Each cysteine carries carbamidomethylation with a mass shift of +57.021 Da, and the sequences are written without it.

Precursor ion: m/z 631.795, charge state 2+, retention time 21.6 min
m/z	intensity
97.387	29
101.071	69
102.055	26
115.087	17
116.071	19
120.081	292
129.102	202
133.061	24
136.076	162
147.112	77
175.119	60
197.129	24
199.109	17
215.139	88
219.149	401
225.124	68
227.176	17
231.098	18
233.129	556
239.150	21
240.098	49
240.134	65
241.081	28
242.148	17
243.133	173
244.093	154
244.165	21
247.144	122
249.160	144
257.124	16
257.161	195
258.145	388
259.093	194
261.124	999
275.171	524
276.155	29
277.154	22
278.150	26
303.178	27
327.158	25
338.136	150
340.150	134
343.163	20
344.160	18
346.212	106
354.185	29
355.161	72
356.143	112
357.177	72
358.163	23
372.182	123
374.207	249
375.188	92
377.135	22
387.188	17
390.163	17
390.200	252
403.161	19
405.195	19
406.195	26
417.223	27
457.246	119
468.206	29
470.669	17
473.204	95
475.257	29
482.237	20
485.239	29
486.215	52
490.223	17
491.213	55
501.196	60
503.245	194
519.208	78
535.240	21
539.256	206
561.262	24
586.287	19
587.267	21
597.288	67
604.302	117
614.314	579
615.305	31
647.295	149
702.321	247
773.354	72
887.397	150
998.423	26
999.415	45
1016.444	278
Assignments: y1 at 175.119 | y4 at 482.237 | y5 at 539.256 | y6 at 702.321 | y7 at 773.354 | y7^2 at 387.188 | y8 at 887.397 | y9 at 1016.444 | b2 at 247.144 | b4 at 490.223 | b5 at 561.262 | y5-H2O^2 at 261.124 | y9-H2O at 998.423 | y9-NH3 at 999.415 | b4-NH3 at 473.204 | a2 at 219.149 | VEN internal at 343.163 | immonium E at 102.055 | immonium F at 120.081 | immonium Y at 136.076
Top hit: FVENAYGGSYR - firm, 99%
Mods: none
Monoisotopic mass: 1261.5728 Da
Share of listed intensity explained: 33%
Bonds covered: 7 of 10
Organism: Nezara viridula
Measured neutral mass: 1261.575 Da
Order not fixed by the main ion series: F1-V2, G8-Y10

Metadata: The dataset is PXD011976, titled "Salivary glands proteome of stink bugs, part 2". Sample source (organism): Nezara viridula. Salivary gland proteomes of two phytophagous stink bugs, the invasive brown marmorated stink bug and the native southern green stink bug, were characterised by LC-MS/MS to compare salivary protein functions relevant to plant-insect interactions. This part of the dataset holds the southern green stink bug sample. Conditions of this sample: material: salivary glands; sex and stage: mature female; extract: soluble protein extract, trypsin digest. The digest was prepared with trypsin. Instrument = Q Exactive Plus.